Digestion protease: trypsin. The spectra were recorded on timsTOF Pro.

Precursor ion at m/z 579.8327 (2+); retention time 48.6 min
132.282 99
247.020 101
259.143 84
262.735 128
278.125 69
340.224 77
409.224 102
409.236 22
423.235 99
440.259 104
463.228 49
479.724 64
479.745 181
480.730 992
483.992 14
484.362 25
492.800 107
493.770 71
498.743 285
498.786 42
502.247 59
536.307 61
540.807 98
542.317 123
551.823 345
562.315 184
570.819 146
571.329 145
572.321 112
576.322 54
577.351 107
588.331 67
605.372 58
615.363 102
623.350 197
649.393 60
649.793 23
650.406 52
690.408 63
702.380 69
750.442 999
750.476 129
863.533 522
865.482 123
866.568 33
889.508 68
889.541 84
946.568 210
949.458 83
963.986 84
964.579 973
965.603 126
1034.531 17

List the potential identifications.
GHTLTLIFTR (0.99)

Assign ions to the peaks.
y3 = 423.235, y5 = 649.393, y6 = 750.442, y7 = 863.533, y8 = 964.579, b4 = 409.224, b6 = 623.350, y2-NH3 = 259.143, y8-H2O = 946.568, y9-H2O 2+ = 542.317, b3-H2O = 278.125, b8-H2O = 865.482, prec-H2O 2+ = 570.819, prec-NH3 2+ = 571.329

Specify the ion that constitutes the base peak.
The peak at m/z 750.442 is y6: the last 6 residues (TLIFTR), charge 1+.

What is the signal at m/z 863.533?
The annotation at m/z 863.533 is y7, which stands for the last 7 residues (LTLIFTR), charge 1+.

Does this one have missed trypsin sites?
No site was missed.

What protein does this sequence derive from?
Lysosome-associated membrane glycoprotein 1 (LAMP1, Q05204), residues 93 to 102.